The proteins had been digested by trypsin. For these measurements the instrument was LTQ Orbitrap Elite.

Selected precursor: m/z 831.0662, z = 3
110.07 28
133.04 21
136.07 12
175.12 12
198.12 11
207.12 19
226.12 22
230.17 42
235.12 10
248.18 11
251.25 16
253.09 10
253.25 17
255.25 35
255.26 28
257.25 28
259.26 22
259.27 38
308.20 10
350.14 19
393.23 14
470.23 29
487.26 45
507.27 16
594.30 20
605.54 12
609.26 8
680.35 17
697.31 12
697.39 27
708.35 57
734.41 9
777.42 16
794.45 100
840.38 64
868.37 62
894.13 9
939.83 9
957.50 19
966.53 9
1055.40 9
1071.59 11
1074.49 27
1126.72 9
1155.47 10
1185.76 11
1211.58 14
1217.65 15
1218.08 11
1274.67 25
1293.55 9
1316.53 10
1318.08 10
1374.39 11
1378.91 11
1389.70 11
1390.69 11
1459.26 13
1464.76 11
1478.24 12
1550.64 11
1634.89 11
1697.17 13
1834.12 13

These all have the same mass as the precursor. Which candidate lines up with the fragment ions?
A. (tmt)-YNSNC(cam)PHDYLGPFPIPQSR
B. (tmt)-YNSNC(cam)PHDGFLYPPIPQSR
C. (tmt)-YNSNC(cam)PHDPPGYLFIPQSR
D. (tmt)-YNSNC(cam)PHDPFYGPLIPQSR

(tmt)-YNSNC(cam)PHDGFLYPPIPQSR, candidate B. Ion matches (b and y): 11 for A, 14 for B, 10 for C and 10 for D.

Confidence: 99%
Ion assignments: 794.45: y7, 840.38: b12-H2O^2+, 868.37: b5, 708.35: b4, 487.26: y4, 230.17: tag ion, 470.23: y4-NH3, 110.07: imm. H, 697.39: y6, 1274.67: y11, 226.12: int PQ, 133.04: imm. C(cam), 594.30: b3, 207.12: int PH-CO, 350.14: int PHD, 957.50: y8, 680.35: a4, 777.42: y7-NH3, 507.27: b2, 1217.65: y10, 393.23: b1, 136.07: imm. Y, 175.12: y1, 1389.70: y12, 198.12: int PQ-CO, 308.20: int PPI, 253.09: int HD, 235.12: int PH, 609.26: b8^2+